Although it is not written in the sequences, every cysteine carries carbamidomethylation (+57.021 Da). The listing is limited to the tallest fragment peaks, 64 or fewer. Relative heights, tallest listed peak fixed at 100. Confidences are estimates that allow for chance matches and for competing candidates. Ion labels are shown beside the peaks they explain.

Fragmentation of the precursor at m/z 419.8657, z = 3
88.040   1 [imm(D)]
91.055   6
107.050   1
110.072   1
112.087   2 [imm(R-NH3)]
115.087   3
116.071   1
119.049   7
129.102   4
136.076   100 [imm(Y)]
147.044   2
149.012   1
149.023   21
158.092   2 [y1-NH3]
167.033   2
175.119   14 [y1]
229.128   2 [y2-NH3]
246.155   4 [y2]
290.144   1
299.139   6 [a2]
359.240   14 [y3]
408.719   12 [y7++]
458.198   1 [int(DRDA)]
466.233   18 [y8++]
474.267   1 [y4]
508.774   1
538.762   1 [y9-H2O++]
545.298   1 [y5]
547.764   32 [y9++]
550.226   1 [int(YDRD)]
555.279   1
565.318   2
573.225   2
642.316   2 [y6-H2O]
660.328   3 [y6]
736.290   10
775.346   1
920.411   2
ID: YYDRDADLAR
Reliability: 99%
Competing matches: none
Modifications: none
Calculated monoisotopic mass: 1256.5786 Da
Precursor error: -2.6 ppm
Order not fixed by the main ion series: none

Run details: Source species: Caulobacter vibrioides. Sample details: strain: NA1000 derivative; material: cells; extract: anti-FLAG co-immunoprecipitation after formaldehyde crosslinking. The protein sample was treated with trypsin for digestion. Precursors were fragmented using HCD; instrument: Q Exactive Plus.